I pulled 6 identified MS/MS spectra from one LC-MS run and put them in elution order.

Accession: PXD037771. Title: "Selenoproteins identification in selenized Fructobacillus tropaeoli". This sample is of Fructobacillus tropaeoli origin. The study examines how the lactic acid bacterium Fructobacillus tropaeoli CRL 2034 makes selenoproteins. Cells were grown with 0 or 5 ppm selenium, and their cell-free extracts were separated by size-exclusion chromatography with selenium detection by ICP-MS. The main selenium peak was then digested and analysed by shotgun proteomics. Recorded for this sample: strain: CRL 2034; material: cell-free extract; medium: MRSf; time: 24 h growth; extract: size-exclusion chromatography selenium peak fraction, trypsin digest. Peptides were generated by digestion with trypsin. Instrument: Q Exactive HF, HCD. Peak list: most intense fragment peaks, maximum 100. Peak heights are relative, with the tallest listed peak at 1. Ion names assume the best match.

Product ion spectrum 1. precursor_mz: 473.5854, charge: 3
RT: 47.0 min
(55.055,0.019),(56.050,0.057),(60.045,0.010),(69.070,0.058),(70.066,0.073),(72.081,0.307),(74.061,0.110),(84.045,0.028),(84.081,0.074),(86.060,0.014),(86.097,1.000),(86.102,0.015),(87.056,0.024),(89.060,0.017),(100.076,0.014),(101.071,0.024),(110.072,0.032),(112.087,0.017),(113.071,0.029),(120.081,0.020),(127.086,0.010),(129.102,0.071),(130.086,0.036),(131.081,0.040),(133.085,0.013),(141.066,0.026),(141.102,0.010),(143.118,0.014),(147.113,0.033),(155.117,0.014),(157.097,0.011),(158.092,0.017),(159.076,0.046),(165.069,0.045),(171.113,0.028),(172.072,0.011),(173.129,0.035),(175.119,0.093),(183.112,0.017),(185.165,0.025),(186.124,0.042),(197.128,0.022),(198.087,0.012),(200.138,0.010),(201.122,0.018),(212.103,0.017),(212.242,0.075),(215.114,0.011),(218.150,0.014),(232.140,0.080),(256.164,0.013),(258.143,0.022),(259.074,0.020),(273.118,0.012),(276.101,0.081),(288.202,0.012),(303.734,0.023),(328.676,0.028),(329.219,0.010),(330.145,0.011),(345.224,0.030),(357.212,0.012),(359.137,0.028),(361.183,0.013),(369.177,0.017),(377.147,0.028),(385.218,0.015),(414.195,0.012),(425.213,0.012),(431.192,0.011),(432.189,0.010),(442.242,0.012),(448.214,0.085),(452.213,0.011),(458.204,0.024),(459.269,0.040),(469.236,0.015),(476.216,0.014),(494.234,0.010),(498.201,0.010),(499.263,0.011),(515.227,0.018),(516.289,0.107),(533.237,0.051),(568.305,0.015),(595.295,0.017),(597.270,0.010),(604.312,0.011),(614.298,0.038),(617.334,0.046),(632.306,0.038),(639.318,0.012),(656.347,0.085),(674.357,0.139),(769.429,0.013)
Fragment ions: 175.12 y1 | 232.14 y2 | 345.22 y3 | 459.27 y4 | 516.29 y5 | 617.33 y6 | 674.36 y7 | 276.10 b2 | 377.15 b3 | 476.22 b4 | 533.24 b5 | 632.31 b6 | 158.09 y1-NH3 | 215.11 y2-NH3 | 442.24 y4-NH3 | 499.26 y5-NH3 | 656.35 y7-H2O | 328.68 y7-H2O++ | 769.43 y8-H2O | 385.22 y8-H2O++ | 212.10 b2-CH4SO | 259.07 b2-NH3 | 359.14 b3-H2O | 458.20 b4-H2O | 515.23 b5-H2O | 568.31 b6-CH4SO | 614.30 b6-H2O | 604.31 a6 | 129.10 int VG-CO | 131.08 int GT-CO | 141.07 int GT-H2O | 143.12 int IG-CO | 157.10 int VG | 159.08 int GT | 171.11 int IG | 172.07 int GN | 173.13 int TV-CO | 183.11 int TV-H2O | 201.12 int TV | 256.16 int VGV | 258.14 int TVG | 273.12 int TGN | 357.21 int TVGV | 72.08 immonium V | 74.06 immonium T | 84.05 immonium Q-NH3 | 86.10 immonium L/I | 87.06 immonium N | 101.07 immonium Q | 112.09 immonium R-NH3
Possible sequences: {"M[+15.9949]QTVGVIGTGNIGR": "high"}

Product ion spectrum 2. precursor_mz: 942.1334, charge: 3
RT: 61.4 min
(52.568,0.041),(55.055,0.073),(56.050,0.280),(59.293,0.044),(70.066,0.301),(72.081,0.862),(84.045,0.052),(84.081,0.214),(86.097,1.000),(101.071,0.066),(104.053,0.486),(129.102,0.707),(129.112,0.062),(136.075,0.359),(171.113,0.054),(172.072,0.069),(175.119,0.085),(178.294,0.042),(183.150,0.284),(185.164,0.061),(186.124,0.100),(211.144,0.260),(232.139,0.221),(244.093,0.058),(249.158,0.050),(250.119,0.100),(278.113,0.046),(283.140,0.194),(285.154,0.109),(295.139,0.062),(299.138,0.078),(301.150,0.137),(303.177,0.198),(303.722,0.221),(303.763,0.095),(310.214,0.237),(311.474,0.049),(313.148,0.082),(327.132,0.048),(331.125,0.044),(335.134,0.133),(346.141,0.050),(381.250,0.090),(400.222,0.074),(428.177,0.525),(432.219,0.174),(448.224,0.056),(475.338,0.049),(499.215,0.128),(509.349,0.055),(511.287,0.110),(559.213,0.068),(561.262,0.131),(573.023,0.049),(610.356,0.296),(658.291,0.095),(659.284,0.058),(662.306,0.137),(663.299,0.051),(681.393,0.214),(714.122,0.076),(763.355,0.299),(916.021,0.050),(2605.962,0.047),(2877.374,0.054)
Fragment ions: 175.12 y1 | 232.14 y2 | 303.18 y3 | 432.22 y4 | 561.26 y5 | 662.31 y6 | 763.36 y7 | 301.15 b3 | 511.29 b5 | 610.36 b6 | 681.39 b7 | 283.14 b3-H2O | 171.11 int VA | 172.07 int GN | 183.15 int PI-CO | 186.12 int GK | 211.14 int PI | 244.09 int QD | 250.12 int NY-CO | 278.11 int NY | 285.15 int IGN | 295.14 int PSQ-H2O | 299.14 int YY-CO | 310.21 int PIV | 313.15 int PSQ | 327.13 int YY | 331.13 int SQD | 335.13 int GNY | 346.14 int DMV | 381.25 int PIVA | 428.18 int PSQD | 70.07 immonium P | 72.08 immonium V | 84.05 immonium E-H2O | 84.08 immonium K-NH3 | 86.10 immonium L/I | 101.07 immonium Q | 104.05 immonium M | 129.11 immonium R | 136.08 immonium Y
Possible sequences: {"DGKPIVAPSQDMVIGNYYLTTEEAGR": "fairly high"}

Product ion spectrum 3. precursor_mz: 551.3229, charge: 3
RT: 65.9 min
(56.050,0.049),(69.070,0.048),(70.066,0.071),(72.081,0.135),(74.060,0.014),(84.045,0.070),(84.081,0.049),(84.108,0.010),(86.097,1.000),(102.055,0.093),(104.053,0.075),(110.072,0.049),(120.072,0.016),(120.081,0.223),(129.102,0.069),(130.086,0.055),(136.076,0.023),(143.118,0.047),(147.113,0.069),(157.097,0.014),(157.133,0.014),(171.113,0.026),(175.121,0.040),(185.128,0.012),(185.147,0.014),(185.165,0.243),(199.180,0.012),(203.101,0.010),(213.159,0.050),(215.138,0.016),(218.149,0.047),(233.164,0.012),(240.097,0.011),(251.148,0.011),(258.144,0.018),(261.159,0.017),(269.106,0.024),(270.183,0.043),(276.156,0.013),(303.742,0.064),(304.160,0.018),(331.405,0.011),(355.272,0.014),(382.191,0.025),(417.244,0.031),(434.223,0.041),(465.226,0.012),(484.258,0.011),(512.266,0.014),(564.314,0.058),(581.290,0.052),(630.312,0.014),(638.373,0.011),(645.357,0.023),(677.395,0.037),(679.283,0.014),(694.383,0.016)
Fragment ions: 147.11 y1 | 74.06 y1++ | 218.15 y2 | 645.36 y6 | 213.16 b2 | 270.18 b3 | 129.10 y1-H2O | 130.09 y1-NH3 | 185.17 a2 | 143.12 int GI-CO | 157.10 int VG | 157.13 int IA-CO | 171.11 int GI | 185.13 int IA | 251.15 int HI | 72.08 immonium V | 84.05 immonium E-H2O | 84.08 immonium K-NH3 | 86.10 immonium L/I | 102.06 immonium E | 110.07 immonium H | 120.08 immonium F
Possible sequences: {"IVGIIGFGHIGQEIAK": "fairly high"}

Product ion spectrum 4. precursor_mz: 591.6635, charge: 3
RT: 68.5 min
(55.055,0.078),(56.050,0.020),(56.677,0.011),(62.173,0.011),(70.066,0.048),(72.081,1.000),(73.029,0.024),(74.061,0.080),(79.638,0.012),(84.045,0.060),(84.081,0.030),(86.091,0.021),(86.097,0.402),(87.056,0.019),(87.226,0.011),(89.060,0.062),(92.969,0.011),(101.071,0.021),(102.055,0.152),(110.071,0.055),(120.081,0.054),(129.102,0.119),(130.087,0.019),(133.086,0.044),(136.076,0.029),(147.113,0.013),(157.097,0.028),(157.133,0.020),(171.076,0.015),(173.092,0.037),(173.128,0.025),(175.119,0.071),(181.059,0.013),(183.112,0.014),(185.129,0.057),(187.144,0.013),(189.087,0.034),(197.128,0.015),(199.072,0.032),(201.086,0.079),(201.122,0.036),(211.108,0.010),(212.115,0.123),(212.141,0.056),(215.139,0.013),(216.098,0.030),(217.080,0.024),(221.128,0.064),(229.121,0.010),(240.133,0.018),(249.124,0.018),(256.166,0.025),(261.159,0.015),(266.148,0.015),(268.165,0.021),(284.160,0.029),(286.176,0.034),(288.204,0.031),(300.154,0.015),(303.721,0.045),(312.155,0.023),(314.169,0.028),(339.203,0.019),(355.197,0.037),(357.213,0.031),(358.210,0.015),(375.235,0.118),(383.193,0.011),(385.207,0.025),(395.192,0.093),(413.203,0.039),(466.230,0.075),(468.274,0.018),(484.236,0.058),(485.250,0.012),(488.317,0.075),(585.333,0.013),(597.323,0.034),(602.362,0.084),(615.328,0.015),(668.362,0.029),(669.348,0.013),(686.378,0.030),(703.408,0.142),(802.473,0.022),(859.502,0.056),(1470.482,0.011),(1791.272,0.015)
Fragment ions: 175.12 y1 | 288.20 y2 | 375.24 y3 | 488.32 y4 | 602.36 y5 | 703.41 y6 | 802.47 y7 | 859.50 y8 | 217.08 b2 | 615.33 b6 | 686.38 b7 | 358.21 y3-NH3 | 585.33 y5-NH3 | 199.07 b2-H2O | 312.16 b3-H2O | 413.20 b4-H2O | 484.24 b5-H2O | 597.32 b6-H2O | 668.36 b7-H2O | 102.06 a1 | 189.09 a2 | 129.10 int VG-CO | 157.10 int VG | 157.13 int AL-CO | 173.09 int TA | 173.13 int SL-CO | 183.11 int SL-H2O | 185.13 int AL | 187.14 int LT-CO | 197.13 int LT-H2O | 201.09 int AE | 201.12 int SL | 215.14 int LT | 216.10 int TN | 256.17 int ALA | 268.17 int LTA-H2O | 286.18 int LTA | 300.15 int AEV | 314.17 int LAE | 357.21 int TALA | 385.21 int ALAE | 72.08 immonium V | 74.06 immonium T | 84.05 immonium E-H2O | 86.10 immonium L/I | 87.06 immonium N
Possible sequences: {"ESLTALAEVGVTNLSLR": "high"}

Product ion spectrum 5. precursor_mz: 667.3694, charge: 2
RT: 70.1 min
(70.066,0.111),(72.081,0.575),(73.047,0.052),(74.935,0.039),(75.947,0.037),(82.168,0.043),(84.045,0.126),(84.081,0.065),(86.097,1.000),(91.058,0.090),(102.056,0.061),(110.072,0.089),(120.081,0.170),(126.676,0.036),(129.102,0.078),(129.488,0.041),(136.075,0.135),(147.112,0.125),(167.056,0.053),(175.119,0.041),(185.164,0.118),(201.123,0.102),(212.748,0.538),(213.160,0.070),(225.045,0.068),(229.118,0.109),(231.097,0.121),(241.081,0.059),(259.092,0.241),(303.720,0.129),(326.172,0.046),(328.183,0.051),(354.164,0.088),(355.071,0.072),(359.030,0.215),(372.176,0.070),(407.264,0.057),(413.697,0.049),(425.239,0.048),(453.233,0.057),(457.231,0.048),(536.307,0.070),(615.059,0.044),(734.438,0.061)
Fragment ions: 147.11 y1 | 407.26 y3 | 536.31 y4 | 734.44 y6 | 259.09 b2 | 372.18 b3 | 129.10 y1-H2O | 241.08 b2-H2O | 354.16 b3-H2O | 453.23 b4-H2O | 102.06 a1 | 231.10 a2 | 185.16 int LV-CO | 201.12 int VE-CO | 213.16 int LV | 229.12 int VE | 328.18 int VEV | 457.23 int EVVE | 72.08 immonium V | 84.05 immonium E-H2O | 84.08 immonium K-NH3 | 86.10 immonium L/I | 120.08 immonium F
Possible sequences: {"EELVEVVEFLK": "high"}

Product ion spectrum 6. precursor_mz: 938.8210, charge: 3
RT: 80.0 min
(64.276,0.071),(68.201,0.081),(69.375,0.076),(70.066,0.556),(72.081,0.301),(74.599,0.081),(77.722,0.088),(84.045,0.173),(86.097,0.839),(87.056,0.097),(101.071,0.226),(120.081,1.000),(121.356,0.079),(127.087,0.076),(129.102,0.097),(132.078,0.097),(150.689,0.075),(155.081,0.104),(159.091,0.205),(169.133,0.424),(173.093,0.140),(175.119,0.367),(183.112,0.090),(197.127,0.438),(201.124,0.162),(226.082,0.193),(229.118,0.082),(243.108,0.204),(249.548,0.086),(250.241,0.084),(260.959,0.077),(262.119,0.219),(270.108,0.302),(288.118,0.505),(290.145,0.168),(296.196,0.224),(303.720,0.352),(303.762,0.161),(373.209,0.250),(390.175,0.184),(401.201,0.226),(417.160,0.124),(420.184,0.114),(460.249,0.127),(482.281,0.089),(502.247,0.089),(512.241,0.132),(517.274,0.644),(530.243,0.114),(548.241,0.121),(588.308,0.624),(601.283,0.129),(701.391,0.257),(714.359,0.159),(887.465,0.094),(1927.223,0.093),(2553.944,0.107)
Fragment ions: 175.12 y1 | 290.15 y2 | 460.25 y4 | 517.27 y5 | 588.31 y6 | 701.39 y7 | 887.47 y8 | 173.09 b2 | 288.12 b3 | 401.20 b4 | 530.24 b5 | 601.28 b6 | 155.08 b2-H2O | 270.11 b3-H2O | 373.21 a4 | 502.25 a5 | 169.13 int PV-CO | 183.11 int LS-H2O | 197.13 int PV | 201.12 int LS | 229.12 int DI | 243.11 int NQ | 262.12 int FN | 296.20 int PVV | 390.18 int FNQ | 420.18 int SAFN | 70.07 immonium P | 72.08 immonium V | 84.05 immonium E-H2O | 86.10 immonium L/I | 87.06 immonium N | 101.07 immonium Q | 120.08 immonium F | 159.09 immonium W
Possible sequences: {"ATDIEATQAALSAFNQPVVWLAGGLDR": "fairly high"}